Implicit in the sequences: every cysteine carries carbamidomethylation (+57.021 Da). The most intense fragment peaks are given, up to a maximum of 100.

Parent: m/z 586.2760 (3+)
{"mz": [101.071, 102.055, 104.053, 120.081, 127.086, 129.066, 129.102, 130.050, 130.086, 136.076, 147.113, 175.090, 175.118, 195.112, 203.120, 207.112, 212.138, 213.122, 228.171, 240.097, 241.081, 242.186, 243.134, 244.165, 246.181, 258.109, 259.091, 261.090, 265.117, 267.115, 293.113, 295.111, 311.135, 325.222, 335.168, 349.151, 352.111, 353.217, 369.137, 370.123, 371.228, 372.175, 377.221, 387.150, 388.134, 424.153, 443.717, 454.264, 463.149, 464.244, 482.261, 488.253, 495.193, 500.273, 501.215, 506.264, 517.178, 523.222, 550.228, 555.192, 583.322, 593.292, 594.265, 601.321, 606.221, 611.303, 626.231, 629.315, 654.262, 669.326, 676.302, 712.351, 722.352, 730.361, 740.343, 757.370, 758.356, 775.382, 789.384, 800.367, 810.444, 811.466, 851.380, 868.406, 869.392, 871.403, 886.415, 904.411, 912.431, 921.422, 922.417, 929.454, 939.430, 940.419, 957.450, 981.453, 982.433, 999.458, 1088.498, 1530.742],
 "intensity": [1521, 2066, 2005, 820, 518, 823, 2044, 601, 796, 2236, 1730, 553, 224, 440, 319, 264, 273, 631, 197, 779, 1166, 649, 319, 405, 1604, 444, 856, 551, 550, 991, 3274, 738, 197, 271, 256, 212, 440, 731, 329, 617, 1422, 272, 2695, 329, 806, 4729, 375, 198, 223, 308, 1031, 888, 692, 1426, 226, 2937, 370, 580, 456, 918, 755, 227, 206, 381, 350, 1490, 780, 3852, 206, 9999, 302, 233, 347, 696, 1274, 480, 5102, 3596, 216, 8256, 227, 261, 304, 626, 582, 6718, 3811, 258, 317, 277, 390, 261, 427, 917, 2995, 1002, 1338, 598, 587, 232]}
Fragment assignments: 101.071 immonium Q, 102.055 immonium E, 104.053 immonium M, 129.102 y1-H2O, 130.086 y1-NH3, 136.076 immonium Y, 147.113 y1, 228.171 y2-H2O, 240.097 int EQ-H2O, 241.081 int EE-H2O, 242.186 b2, 243.134 int LE, 246.181 y2, 258.109 int EQ, 259.091 int EE, 261.090 int EM, 265.117 int YE-CO, 267.115 int MY-CO, 293.113 int YE, 295.111 int MY, 335.168 y5^2, 353.217 b3-H2O, 369.137 int EEQ-H2O, 370.123 int EEE-H2O, 371.228 b3, 372.175 int LEE, 377.221 y3, 387.150 int EEQ, 388.134 int EEE, 424.153 int MYE, 482.261 b4-H2O, 488.253 y4-H2O, 495.193 int AMYE, 500.273 b4, 501.215 int LEEE, 506.264 y4, 517.178 int EEEE, 523.222 int YEMV, 555.192 int MYEM, 601.321 a5, 611.303 b5-H2O, 629.315 b5, 669.326 y5, 730.361 a6, 740.343 b6-H2O, 758.356 b6, 800.367 y6, 868.406 b7-H2O, 869.392 b7-NH3, 871.403 y7, 886.415 b7, 929.454 a8, 940.419 b8-NH3, 957.450 b8, 981.453 y8-H2O, 982.433 y8-NH3, 999.458 y8, 1088.498 b9
Hits:
1. KLEEEEQAMYEMVK, probability 99%
Molecular formula: C75H121N17O27S2
Calculated monoisotopic mass: 1755.8059 Da
Intensity explained: 84%
Bonds covered: 12 of 13
Neutral mass: 1755.806 Da
Order not shown by the fragments: K1-L2

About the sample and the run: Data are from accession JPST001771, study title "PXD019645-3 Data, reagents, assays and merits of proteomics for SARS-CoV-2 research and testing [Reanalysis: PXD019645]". Recorded for this sample: material: cells. Cleaved with trypsin. Acquired on Orbitrap Fusion Lumos.